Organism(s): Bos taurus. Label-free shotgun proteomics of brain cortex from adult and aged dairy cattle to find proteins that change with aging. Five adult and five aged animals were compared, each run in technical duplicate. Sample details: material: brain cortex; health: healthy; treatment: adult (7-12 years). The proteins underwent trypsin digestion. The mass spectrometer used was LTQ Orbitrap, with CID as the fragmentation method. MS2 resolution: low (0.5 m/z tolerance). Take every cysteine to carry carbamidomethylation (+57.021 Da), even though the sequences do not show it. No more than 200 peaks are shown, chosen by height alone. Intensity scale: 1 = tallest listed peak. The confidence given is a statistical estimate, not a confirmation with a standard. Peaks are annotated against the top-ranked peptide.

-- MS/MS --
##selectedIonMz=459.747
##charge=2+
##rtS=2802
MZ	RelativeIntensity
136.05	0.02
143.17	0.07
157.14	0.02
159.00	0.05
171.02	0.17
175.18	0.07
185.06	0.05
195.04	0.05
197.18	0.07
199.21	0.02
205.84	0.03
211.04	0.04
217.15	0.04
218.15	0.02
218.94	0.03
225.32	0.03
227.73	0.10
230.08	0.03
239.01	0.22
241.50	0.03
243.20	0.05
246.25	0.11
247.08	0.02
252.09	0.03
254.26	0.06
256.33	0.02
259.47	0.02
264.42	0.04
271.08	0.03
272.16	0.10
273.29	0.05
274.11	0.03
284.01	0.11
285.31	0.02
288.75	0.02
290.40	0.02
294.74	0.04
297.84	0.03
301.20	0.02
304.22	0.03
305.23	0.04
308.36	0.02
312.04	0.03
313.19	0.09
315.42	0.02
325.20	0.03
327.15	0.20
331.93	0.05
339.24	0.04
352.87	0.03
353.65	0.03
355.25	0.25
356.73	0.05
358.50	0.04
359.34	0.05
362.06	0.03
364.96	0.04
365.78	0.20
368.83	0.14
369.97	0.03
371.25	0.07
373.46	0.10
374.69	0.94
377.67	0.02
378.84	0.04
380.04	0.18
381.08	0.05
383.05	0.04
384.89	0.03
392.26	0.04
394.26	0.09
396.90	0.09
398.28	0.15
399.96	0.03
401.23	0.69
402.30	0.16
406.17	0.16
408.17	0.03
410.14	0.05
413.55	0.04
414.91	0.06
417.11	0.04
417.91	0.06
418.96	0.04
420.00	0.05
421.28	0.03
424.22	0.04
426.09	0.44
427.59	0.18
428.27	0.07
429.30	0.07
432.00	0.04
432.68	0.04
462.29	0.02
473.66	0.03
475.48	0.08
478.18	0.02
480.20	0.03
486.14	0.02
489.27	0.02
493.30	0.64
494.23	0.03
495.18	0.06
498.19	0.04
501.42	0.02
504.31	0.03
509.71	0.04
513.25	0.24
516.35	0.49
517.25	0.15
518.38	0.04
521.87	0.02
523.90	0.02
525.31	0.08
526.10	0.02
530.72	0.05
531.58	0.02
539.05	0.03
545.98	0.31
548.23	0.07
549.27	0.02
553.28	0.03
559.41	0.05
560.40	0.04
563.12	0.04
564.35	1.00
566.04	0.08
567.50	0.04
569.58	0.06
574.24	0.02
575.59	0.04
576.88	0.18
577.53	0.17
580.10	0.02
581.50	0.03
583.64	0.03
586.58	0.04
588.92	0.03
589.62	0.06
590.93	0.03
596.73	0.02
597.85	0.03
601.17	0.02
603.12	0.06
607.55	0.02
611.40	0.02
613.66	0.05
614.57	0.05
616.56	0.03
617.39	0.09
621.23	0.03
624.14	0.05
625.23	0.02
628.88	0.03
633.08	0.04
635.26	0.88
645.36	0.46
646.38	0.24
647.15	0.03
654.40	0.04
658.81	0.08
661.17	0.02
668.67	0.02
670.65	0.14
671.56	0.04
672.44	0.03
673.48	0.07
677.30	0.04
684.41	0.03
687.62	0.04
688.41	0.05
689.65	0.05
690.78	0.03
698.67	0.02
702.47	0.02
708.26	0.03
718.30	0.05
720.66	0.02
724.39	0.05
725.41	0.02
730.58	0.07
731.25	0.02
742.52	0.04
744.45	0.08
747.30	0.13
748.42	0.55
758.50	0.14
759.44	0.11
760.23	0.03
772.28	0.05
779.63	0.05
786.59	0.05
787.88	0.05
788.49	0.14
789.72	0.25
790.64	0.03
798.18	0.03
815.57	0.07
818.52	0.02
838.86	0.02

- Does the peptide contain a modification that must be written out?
  No, nothing to report.

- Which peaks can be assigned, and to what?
  175.18: y1 +R; 246.25: y2 +A; 406.17: y3 +C; 493.30: y4 +S; 564.35: y5 +A; 635.26: y6 +A; 748.42: y7 +L; 374.69: y7(2+); 171.02: b2 +AV; 284.01: b3 +L; 355.25: b4 +A; 426.09: b5 +A; 513.25: b6 +S; 744.45: b8 +CA; 494.23: y4+i

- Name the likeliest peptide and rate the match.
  {"AVLAASCAR": "99%"}